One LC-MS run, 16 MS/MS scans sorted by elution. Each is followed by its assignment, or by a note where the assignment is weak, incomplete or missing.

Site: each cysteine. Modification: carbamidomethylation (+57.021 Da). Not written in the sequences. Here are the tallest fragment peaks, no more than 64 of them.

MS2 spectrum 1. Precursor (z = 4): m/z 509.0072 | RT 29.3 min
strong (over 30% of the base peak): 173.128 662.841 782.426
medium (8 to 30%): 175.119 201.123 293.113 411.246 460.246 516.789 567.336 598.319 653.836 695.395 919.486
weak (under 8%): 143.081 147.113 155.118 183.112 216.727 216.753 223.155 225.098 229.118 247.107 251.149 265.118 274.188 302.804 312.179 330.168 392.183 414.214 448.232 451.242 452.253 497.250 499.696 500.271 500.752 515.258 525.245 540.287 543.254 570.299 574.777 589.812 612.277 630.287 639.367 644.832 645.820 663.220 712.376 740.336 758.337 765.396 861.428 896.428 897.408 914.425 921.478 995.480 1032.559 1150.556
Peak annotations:
- y1 +R, 175.119
- y2 +V, 274.188
- y3 +H, 411.246
- y4 +E, 540.287
- y5 +V, 639.367
- y9++, 574.777
- y15++, 896.428
- y8-H2O++, 497.250
Putative peptide: GALKEEVASHDQEVEHVR (fairly high)
Calculated mass: 2031.9974 Da
Order not fixed by the main ion series: G1-L3, K4-S9, H10-E13
Probable second peptide in the scan: TVEYLHSQGVVHR (3+), giving b2 201.123, y2 312.179, b3 330.168, y5 567.336, y6 695.395, y7 782.426, y8 919.486

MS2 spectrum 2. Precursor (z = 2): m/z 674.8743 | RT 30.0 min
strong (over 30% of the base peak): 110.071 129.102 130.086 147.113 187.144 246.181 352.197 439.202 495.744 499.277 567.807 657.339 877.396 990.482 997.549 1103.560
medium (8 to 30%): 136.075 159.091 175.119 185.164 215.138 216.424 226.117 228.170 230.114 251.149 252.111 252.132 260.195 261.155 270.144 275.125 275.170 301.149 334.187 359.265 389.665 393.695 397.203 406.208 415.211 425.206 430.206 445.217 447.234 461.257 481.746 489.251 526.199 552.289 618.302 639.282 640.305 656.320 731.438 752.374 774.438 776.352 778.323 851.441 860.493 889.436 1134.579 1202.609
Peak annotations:
- y1 +K, 147.113
- y2 +V, 246.181
- y3 +L, 359.265
- y7, 860.493
- y8 +H, 997.549
- y8++, 499.277
- y9++ +H, 567.807
- b2 +TL, 215.138
- b3 +H, 352.197
- b4 +H, 489.251
- b5 +E, 618.302
- b6 +C, 778.323
- b6++, 389.665
- b7 +V, 877.396
- b7++, 439.202
- b8 +I, 990.482
- b8++, 495.744
- b9 +L, 1103.560
- b9++, 552.289
- y1-H2O, 129.102
- y1-NH3, 130.086
- y2-H2O, 228.170
- b3-H2O, 334.187
- a2, 187.144
- int LH, 251.149
- int HH, 275.125
- immonium H, 110.071
Putative peptide: TLHHECVILVK (high)
Calculated mass: 1347.7333 Da
Order not fixed by the main ion series: T1-L2

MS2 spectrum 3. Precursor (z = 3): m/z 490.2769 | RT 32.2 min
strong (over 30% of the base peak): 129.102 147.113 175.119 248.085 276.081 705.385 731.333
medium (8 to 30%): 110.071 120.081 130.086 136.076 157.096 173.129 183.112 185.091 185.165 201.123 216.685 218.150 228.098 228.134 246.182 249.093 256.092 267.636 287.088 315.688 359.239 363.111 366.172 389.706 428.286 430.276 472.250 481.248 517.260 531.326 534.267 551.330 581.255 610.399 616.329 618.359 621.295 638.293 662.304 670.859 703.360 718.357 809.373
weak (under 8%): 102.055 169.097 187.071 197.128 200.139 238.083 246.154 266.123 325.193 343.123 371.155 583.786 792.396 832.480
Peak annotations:
- y1 +K, 147.113
- y6, 731.333
- y6++, 366.172
- y12++, 670.859
- b6, 610.399
- y1-H2O, 129.102
- y1-NH3, 130.086
- immonium E, 102.055
Putative peptide: KPATVLKPGDWEK (fairly high)
Calculated mass: 1467.8086 Da
Order not fixed by the main ion series: P2-L6, P8-E12

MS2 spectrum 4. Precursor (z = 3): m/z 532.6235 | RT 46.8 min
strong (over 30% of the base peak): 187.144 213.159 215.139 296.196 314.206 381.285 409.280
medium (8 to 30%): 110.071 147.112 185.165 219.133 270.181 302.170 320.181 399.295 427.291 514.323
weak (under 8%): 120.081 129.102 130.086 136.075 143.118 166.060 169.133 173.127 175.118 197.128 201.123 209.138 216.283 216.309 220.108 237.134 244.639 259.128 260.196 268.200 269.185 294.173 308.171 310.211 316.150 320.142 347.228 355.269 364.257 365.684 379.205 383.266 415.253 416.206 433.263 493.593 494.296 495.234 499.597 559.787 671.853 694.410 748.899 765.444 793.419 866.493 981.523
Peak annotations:
- y1 +K, 147.112
- y2 +L, 260.196
- y3 +S, 347.228
- y4 +F, 494.296
- y6 +SI, 694.410
- y7 +A, 765.444
- y8 +T, 866.493
- y9 +D, 981.523
- y10++ +H, 559.787
- y13++ +HQL, 748.899
- y13+++, 499.597
- b2 +VH, 237.134
- b5++ +QLH, 308.171
- b6++ +D, 365.684
- b7++ +T, 416.206
- y1-H2O, 129.102
- y1-NH3, 130.086
- y12-NH3++, 671.853
- a2, 209.138
- immonium H, 110.071
- immonium F, 120.081
Putative peptide: VHQLHDTASIFSLK (fairly high)
Calculated mass: 1594.8467 Da
Order not fixed by the main ion series: Q3-L4, S9-I10

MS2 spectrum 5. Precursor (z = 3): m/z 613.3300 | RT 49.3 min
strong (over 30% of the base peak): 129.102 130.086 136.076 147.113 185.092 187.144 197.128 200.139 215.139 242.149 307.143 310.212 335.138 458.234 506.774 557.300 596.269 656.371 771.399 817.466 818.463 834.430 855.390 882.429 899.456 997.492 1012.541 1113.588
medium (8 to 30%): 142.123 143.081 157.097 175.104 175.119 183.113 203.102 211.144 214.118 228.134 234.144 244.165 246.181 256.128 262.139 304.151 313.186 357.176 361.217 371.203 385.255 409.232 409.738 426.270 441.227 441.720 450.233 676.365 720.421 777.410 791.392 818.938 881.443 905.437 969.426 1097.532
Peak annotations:
- y1 +K, 147.113
- y2 +V, 246.181
- y7, 855.390
- y8 +N, 969.426
- y9 +K, 1097.532
- b2 +TT, 203.102
- y1-H2O, 129.102
- y1-NH3, 130.086
- y7-CH4SO, 791.392
- y8-CH4SO, 905.437
- b2-H2O, 185.092
- b3-H2O, 256.128
- b9-H2O++, 426.270
- immonium Y, 136.076
Putative peptide: TTAAAVILKNPSYM(ox)DVK (fairly high)
Calculated mass: 1836.9655 Da
Order not fixed by the main ion series: A3-L8, P11-D15
Probable second peptide in the scan: ITLQDVVSHSK (2+), giving b2 215.139, y2 234.144, y3 371.203, y4 458.234, y5 557.300, y6 656.371, y7 771.399, y8 899.456, y9 1012.541, y10 1113.588

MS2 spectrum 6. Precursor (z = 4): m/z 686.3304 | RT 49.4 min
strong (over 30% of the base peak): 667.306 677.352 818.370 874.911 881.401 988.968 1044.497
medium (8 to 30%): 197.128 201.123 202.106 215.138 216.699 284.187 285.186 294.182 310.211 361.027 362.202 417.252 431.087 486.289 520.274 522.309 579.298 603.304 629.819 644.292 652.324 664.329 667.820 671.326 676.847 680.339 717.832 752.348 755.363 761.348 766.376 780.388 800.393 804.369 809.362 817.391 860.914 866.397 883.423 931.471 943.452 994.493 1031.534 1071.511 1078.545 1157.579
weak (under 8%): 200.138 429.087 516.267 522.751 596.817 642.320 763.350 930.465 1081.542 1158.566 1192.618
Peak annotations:
- y3 +SQK, 362.202
- y5 +SA, 520.274
- y6 +M(ox), 667.306
- y7 +V, 766.376
- y8 +D, 881.401
- y9 +L, 994.493
- b11++, 644.292
- b12++ +F, 717.832
- b13++ +S, 761.348
- b14++ +N, 818.370
- b15++ +I, 874.911
- b17++ +LD, 988.968
- b13-H2O++, 752.348
- b14-H2O++, 809.362
- b15-NH3++, 866.397
Putative peptide: ATMTQTEHHHLFSNILDVM(ox)SASQK (fairly high)
Calculated mass: 2741.2901 Da
Order not fixed by the main ion series: A1-L11, S20-A21, S22-K24

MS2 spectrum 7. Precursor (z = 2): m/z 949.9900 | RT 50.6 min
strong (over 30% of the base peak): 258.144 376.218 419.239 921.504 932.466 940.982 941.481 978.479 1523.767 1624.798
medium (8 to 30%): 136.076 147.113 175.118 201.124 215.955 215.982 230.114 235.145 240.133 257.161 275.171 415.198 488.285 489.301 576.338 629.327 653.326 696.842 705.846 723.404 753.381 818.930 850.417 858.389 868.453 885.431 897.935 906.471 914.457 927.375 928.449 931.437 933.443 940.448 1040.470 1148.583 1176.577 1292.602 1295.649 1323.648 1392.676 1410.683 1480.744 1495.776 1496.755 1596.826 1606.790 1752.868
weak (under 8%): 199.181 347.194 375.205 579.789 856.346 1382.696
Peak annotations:
- y1 +K, 147.113
- y2 +Q, 275.171
- y3 +T, 376.218
- y4 +L, 489.301
- y5 +S, 576.338
- y6 +F, 723.404
- y8 +PT, 921.504
- y14, 1480.744
- y15++ +R, 818.930
- y16++ +V, 868.453
- b3 +YVR, 419.239
- b8, 850.417
- b9 +Q, 978.479
- b11 +PT, 1176.577
- b12 +F, 1323.648
- b13 +S, 1410.683
- b13++, 705.846
- b14 +L, 1523.767
- b15 +T, 1624.798
- b16 +Q, 1752.868
- y2-H2O, 257.161
- y2-NH3, 258.144
- b11-H2O++, 579.789
- b12-H2O++, 653.326
- b13-H2O, 1392.676
- b13-H2O++, 696.842
- b14-H2O++, 753.381
- b15-H2O, 1606.790
- a2, 235.145
- a11, 1148.583
- a12, 1295.649
- a14, 1495.776
- a15, 1596.826
- parent-H2O++, 940.982
- parent-NH3++, 941.481
- int SL, 201.124
- int TQ, 230.114
- immonium Y, 136.076
Putative peptide: YVRPGGGYQPTFSLTQK (high)
Calculated mass: 1897.9686 Da
Order not fixed by the main ion series: P4-Y8, P10-T11

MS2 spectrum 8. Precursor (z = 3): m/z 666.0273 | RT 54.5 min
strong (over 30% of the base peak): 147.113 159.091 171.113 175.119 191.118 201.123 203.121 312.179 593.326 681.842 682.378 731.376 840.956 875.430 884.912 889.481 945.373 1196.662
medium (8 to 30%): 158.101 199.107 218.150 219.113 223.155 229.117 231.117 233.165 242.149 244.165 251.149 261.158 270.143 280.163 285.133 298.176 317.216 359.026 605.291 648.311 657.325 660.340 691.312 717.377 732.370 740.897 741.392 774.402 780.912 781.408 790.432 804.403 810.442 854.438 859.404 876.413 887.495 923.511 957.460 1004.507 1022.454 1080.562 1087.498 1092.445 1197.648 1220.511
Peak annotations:
- y1 +K, 147.113
- y2 +A, 218.150
- y3 +V, 317.216
- y7, 810.442
- y11, 1196.662
- y13++ +FH, 740.897
- y14++ +V, 790.432
- y15++ +T, 840.956
- y16++ +P, 889.481
- y16+++, 593.326
- b2 +AF, 219.113
- y2-NH3, 201.123
- a2, 191.118
- int PTV-H2O, 280.163
- int PTV, 298.176
- y13++ isotope, 741.392
Putative peptide: AFPTVFHSSLVQHEVVAK (high)
Calculated mass: 1995.0578 Da
Order not fixed by the main ion series: A1-F2, F6-H7, S8-V11, Q12-V15

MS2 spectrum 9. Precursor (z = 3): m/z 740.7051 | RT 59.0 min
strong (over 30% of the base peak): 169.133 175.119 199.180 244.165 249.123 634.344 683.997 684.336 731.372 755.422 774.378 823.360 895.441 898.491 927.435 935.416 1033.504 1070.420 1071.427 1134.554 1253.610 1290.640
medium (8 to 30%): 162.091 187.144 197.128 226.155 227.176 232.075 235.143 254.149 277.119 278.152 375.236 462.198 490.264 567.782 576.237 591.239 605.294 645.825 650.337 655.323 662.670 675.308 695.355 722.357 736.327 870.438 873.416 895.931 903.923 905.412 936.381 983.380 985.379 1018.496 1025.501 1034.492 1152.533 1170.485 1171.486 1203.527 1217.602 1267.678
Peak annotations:
- y2 +PK, 244.165
- y8, 898.491
- y16++, 927.435
- y18++ +PV, 1025.501
- y18+++, 683.997
- y2-H2O, 226.155
- y16-CH4SO++, 895.441
- y18+++ isotope, 684.336
Putative peptide: GLPVGMQM(ox)HAFHPIDSLEPK (very low) / GLPVGM(ox)QMHAFHPIDSLEPK (very low)
Too few site-determining ions to place the modification firmly.
Probable second peptide in the scan: M(ox)TVNESEQLVSCSMDDTVR (3+), giving y1 175.119, y3 375.236, b4 462.198, y4 490.264, y6 736.327, y7 823.360, y9 1070.420

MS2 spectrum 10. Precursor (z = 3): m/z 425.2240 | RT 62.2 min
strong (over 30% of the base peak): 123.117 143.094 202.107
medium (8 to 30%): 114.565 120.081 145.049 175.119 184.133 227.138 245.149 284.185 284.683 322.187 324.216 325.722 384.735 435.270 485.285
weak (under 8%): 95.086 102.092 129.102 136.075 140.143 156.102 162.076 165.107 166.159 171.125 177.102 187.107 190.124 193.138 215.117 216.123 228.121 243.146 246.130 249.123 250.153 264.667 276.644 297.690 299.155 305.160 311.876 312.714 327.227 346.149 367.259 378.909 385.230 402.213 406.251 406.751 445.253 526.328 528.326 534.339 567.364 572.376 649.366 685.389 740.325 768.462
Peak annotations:
- y1 +R, 175.119
- y2 +F, 322.187
- y3 +L, 435.270
- y4 +V, 534.339
- y5 +D, 649.366
- b6, 740.325
- y2-NH3, 305.160
- immonium F, 120.081
- immonium Y, 136.075
Putative peptide: FKDYADVLFR (fairly high)
Calculated mass: 1272.6503 Da
Order not fixed by the main ion series: F1-A5

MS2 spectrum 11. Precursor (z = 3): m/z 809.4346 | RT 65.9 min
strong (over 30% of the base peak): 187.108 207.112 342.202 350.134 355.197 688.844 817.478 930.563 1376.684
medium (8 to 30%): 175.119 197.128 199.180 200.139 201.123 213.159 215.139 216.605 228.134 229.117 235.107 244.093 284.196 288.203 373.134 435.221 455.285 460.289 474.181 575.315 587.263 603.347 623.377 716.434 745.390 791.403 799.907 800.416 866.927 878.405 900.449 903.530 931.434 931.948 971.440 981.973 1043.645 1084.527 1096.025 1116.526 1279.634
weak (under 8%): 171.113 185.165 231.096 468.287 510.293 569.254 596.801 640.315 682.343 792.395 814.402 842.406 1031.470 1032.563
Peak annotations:
- y6, 603.347
- y7 +L, 716.434
- y8 +T, 817.478
- y9 +I, 930.563
- y10 +I, 1043.645
- b2 +NL, 228.134
- b7, 842.406
- b8 +E, 971.440
- b9 +L, 1084.527
- y2-NH3, 201.123
- a2, 200.139
- a7, 814.402
Putative peptide: NLKEQNDELNGQIITLSIQGAK (fairly high)
Calculated mass: 2425.2813 Da
Order not fixed by the main ion series: N1-L2, K3-D7, N10-Q12, S17-K22

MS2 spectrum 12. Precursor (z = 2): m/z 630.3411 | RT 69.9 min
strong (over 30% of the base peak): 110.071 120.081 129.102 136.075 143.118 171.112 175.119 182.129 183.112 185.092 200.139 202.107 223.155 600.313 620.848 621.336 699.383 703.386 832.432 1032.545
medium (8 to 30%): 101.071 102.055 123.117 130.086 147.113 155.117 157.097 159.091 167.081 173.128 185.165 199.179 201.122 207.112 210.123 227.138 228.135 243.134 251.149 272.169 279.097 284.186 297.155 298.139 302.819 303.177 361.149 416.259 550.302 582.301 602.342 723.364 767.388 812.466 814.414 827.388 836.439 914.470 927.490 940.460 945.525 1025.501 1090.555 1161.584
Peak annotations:
- y1 +R, 175.119
- y2 +Q, 303.177
- y3 +L, 416.259
- y4 +W, 602.342
- y5 +T, 703.386
- y6 +E, 832.432
- y7 +L, 945.525
- y8 +S, 1032.545
- b2 +QV, 228.135
- y6-H2O, 814.414
- y7-H2O, 927.490
- b2-H2O, 210.123
- b3-H2O, 297.155
- b3-NH3, 298.139
- b7-NH3, 827.388
- b8-NH3, 940.460
- a1, 101.071
- a2, 200.139
- parent-H2O++, 621.336
- immonium E, 102.055
- immonium W, 159.091
Putative peptide: QVSLETWLQR (high)
Calculated mass: 1258.6670 Da
Order not fixed by the main ion series: Q1-V2
Probable second peptide in the scan: VAYDLVYYVR (2+), giving b2 171.112, y4 600.313, y5 699.383, y6 812.466, y8 1090.555, y9 1161.584

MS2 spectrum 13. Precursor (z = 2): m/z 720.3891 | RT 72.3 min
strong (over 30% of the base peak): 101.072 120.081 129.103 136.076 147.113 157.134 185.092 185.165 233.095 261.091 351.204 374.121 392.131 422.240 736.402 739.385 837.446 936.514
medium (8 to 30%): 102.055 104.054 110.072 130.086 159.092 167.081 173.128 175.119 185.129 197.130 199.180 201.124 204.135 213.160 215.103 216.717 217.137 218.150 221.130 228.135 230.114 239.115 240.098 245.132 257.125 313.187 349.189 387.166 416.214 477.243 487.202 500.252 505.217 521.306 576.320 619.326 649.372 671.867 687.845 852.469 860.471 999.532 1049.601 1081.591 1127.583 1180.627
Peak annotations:
- y1 +K, 147.113
- y2 +A, 218.150
- y3 +M, 349.189
- y4 +Q, 477.243
- y5 +V, 576.320
- y6 +Y, 739.385
- y7 +L, 852.469
- y8 +F, 999.532
- y9 +Q, 1127.583
- b2 +AL, 185.129
- b3 +Q, 313.187
- y1-H2O, 129.103
- y1-NH3, 130.086
- y2-NH3, 201.124
- a2, 157.134
- immonium Q, 101.072
- immonium M, 104.054
- immonium F, 120.081
- immonium Y, 136.076
Putative peptide: ALQQFLYVQMAK (high)
Calculated mass: 1438.7643 Da
Order not fixed by the main ion series: A1-L2
Probable second peptide in the scan: EMMLVTSGAVAFGK (2+), giving y2 204.135, b2 261.091, y3 351.204, b3 392.131, y4 422.240, b4 505.217, y5 521.306, y7 649.372, y8 736.402, y9 837.446, y10 936.514, y11 1049.601

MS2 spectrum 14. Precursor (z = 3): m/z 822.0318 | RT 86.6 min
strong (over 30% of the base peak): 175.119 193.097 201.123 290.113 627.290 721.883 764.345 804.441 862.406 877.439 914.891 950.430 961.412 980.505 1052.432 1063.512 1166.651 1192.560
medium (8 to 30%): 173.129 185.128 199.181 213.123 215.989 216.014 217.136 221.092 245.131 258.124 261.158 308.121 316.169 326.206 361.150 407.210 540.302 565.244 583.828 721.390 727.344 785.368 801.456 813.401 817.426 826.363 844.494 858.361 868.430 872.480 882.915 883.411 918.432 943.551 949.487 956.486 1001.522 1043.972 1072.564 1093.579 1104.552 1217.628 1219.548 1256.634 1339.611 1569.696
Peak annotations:
- y1 +R, 175.119
- y3 +TM, 407.210
- y5 +GY, 627.290
- y6 +H, 764.345
- y7 +L, 877.439
- y8 +W, 1063.512
- y9 +E, 1192.560
- y10 +F, 1339.611
- y11++ +N, 727.344
- y13++ +M(ox)D, 858.361
- y15++ +AL, 950.430
- b2 +GY, 221.092
- b3 +S, 308.121
- b5 +AW, 565.244
- y13-CH4SO++, 826.363
- y15-CH4SO++, 918.432
- b3-H2O, 290.113
- b4-H2O, 361.150
- a2, 193.097
Putative peptide: GYSAWALM(ox)DNFEWLHGYTMR (high)
Calculated mass: 2463.0776 Da
Order not fixed by the main ion series: G1-Y2, A4-W5, A6-L7, M8-D9, G16-Y17, T18-M19

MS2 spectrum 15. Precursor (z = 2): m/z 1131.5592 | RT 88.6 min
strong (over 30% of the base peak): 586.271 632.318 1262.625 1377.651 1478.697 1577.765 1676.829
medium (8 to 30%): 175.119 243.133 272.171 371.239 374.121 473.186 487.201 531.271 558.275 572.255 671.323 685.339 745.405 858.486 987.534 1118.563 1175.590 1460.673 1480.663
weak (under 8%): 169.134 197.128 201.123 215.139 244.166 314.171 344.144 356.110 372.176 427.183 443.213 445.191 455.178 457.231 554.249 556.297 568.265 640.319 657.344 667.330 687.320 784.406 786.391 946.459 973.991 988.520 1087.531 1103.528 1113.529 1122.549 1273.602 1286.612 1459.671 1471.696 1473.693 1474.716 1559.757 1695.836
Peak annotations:
- y1 +R, 175.119
- y2 +P, 272.171
- y3 +V, 371.239
- y4 +C, 531.271
- y5 +T, 632.318
- y6 +L, 745.405
- y7 +L, 858.486
- y8 +E, 987.534
- y9 +M, 1118.563
- y10 +G, 1175.590
- y11 +S, 1262.625
- y12 +D, 1377.651
- y13 +T, 1478.697
- y14 +V, 1577.765
- y15 +V, 1676.829
- b2 +IE, 243.133
- b3 +E, 372.176
- b4 +D, 487.201
- b5 +V, 586.271
- b6 +V, 685.339
- b7 +V, 784.406
- y13-H2O, 1460.673
- y14-H2O, 1559.757
- b5-H2O, 568.265
- b6-H2O, 667.330
- a2, 215.139
- a5, 558.275
- a6, 657.344
- parent-H2O++, 1122.549
- int VP-CO, 169.134
- int VP, 197.128
- int VT, 201.123
- int DVV, 314.171
- int EDV, 344.144
- int EED-H2O, 356.110
- int EED, 374.121
- int EDVV, 443.213
- int EEDV, 473.186
Putative peptide: IEEDVVVTDSGMELLTCVPR (high)
Calculated mass: 2261.0919 Da
Order not fixed by the main ion series: I1-E2

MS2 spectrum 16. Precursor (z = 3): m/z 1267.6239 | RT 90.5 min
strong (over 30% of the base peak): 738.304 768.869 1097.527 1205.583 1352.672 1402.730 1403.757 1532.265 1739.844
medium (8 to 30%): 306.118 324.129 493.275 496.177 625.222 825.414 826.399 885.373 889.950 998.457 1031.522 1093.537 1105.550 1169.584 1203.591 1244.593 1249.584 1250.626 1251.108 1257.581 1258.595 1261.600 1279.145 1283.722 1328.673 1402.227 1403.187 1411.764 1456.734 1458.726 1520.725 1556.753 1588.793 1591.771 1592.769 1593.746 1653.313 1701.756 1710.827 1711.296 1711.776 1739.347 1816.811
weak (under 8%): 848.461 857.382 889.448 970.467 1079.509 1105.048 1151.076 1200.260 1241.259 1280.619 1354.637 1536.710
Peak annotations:
- y12, 1536.710
- y12++, 768.869
- y13++ +L, 825.414
- y14++ +K, 889.448
- y17++ +GNI, 1031.522
- y18++ +F, 1105.048
- y20++ +YQ, 1250.626
- y21++ +G, 1279.145
- y22++ +F, 1352.672
- y23++ +V, 1402.227
- y24++ +L, 1458.726
- y25++ +F, 1532.265
- y26++ +I, 1588.793
- y27++ +E, 1653.313
- y28++ +D, 1710.827
- y29++ +G, 1739.347
- b3 +ADH, 324.129
- b5 +GD, 496.177
- b6 +E, 625.222
- b7 +I, 738.304
- b8 +F, 885.373
- b9 +L, 998.457
- b10 +V, 1097.527
- b11 +F, 1244.593
- b14 +GYQ, 1592.769
- y10-H2O, 1258.595
- b3-H2O, 306.118
- b10-H2O, 1079.509
- a8, 857.382
- a9, 970.467
- parent-H2O+++, 1261.600
- y14++ isotope, 889.950
- y18++ isotope, 1105.550
- y29++ isotope, 1739.844
Putative peptide: ADHGDEIFLVFGYQFGNIKLPYTEEEEQLSRR (fairly high)
Calculated mass: 3799.8482 Da
Order not fixed by the main ion series: A1-H3, Y13-Q14, G16-I18, P21-R32

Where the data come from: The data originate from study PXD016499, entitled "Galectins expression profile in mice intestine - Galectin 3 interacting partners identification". organism=Mus musculus. Sample conditions: strain: C57BL/6; material: jejunum enterocytes. Digestion was done with trypsin. Fragmentation was carried out by HCD.